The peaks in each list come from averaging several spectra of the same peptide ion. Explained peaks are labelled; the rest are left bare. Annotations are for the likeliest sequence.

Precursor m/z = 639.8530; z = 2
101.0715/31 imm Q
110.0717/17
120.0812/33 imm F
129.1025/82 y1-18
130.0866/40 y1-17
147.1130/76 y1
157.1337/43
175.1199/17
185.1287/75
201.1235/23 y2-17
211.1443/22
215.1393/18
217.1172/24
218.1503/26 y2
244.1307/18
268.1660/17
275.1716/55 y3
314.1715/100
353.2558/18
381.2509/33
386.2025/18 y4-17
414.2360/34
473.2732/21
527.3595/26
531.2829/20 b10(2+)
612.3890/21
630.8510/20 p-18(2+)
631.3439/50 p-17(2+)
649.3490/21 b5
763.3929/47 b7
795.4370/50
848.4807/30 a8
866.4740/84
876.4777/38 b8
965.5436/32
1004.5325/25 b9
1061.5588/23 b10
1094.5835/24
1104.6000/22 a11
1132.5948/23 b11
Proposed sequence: RTMFIGGLQGAK (99%)
Modified residues: none | Molecular formula: C56H95N17O15S | Explained intensity: 50% | Taxon: Escherichia coli

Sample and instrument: The specimen is from Escherichia coli. How were the ions fragmented? By HCD.